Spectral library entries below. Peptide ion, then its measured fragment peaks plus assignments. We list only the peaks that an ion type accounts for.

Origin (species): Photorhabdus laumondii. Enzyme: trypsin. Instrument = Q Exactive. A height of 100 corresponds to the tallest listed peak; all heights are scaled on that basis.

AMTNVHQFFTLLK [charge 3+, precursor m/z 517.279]
110.072  23% <Imm-H>,
120.081  11% <Imm-F>,
129.103  24% <y1-H2O>,
130.087  22% <y1-NH3>,
147.113  38% <y1>,
175.090  100% <a2>,
203.085  21% <b2>,
205.101  3% <internal MT-CO>,
215.140  3% <internal TL>,
216.098  31% <internal TN>,
233.097  3% <internal MT>,
237.135  6% <internal VH>,
242.187  4% <y2-H2O>,
260.197  26% <y2>,
266.126  4% <internal HQ>,
315.166  5% <internal TNV>,
373.281  8% <y3>,
439.763  2% <y7-H2O^2>,
452.225  11% <internal TNVH>,
474.329  9% <y4>,
479.234  7% <internal NVHQ>,
566.831  8% <y9^2>,
621.399  8% <y5>,
623.851  9% <y10^2>,
665.368  3% <y11-H2O^2>,
665.867  7% <y11-NH3^2>,
674.375  61% <y11^2>,
730.891  8% <y12-H2O^2>,
739.896  12% <y12^2>,
768.467  19% <y6>,
878.520  3% <y7-H2O>,
879.503  6% <y7-NH3>,
896.525  22% <y7>,
1033.585  26% <y8>,
1132.653  4% <y9>
How sure: 99%

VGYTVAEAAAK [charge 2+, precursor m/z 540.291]
84.081  4% <Imm-K-NH3>,
129.103  15% <a2>,
136.076  100% <Imm-Y>,
147.113  6% <y1>,
157.097  16% <b2>,
201.124  4% <y2-NH3>,
218.151  7% <y2>,
272.125  4% <internal AEA>,
289.187  6% <y3>,
304.130  4% <internal GYT-H2O>,
320.161  5% <b3>,
322.141  4% <internal GYT>,
343.162  4% <internal AEAA>,
360.224  8% <y4>,
403.199  6% <b4-H2O>,
421.208  4% <b4>,
489.268  5% <y5>,
502.261  2% <b5-H2O>,
560.305  21% <y6>,
659.375  16% <y7>,
760.419  13% <y8>
How sure: 99%

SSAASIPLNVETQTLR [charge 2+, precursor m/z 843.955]
173.129  2% <internal SI-CO>,
175.119  4% <y1>,
183.149  8% <internal IP-CO>,
201.124  3% <internal SI>,
211.144  5% <internal IP>,
212.103  2% <internal TQ-H2O>,
228.098  9% <b3-H2O>,
230.114  3% <internal TQ>,
246.109  8% <b3>,
280.165  2% <internal SIP-H2O>,
298.176  4% <internal SIP>,
299.136  3% <b4-H2O>,
317.146  8% <b4>,
325.188  3% <internal PLN>,
386.167  17% <b5-H2O>,
404.178  7% <b5>,
411.261  2% <internal SIPL>,
472.243  2% <y8-NH3^2>,
499.251  9% <b6-H2O>,
585.828  8% <y10^2>,
618.356  4% <y5>,
747.400  5% <y6>,
846.471  3% <y7>,
960.513  7% <y8>,
1073.599  3% <y9>,
1153.628  3% <y10-NH3>,
1170.649  100% <y10>,
1283.733  4% <y11>,
1370.768  5% <y12>
How sure: 99%